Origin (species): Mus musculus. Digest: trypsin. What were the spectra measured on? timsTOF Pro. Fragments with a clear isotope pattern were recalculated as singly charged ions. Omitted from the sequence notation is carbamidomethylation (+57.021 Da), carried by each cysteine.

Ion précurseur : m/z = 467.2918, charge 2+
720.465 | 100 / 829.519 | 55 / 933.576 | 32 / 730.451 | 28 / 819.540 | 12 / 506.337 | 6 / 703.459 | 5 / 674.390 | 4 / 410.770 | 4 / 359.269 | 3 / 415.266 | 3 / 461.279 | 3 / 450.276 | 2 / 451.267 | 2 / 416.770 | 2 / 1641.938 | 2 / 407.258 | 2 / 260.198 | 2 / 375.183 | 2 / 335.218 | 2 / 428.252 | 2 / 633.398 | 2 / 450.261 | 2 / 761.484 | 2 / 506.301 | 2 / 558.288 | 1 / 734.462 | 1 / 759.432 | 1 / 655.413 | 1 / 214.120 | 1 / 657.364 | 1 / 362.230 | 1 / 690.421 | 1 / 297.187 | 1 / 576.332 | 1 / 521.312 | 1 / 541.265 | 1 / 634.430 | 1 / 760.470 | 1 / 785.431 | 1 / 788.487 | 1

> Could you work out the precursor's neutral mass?
932.569 Da, i.e. (m/z − 1.00728) × 2.

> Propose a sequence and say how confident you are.
- NVK[+86.0368]FVLK	0.90

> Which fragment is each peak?
214.120 b_2, 260.198 y_2, 359.269 y_3, 428.252 b_3, 461.279 VK[+86.0368]F internal, 506.337 y_4, 558.288 b_4-NH3, 657.364 b_5-NH3, 674.390 b_5, 720.465 y_5, 819.540 y_6, 933.576 parent

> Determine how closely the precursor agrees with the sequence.
Referenced to the computed m/z of 467.2920, the error is -0.5 ppm.

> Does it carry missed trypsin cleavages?
No missed sites.

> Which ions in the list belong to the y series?
y2, y3, y4, y5 and y6.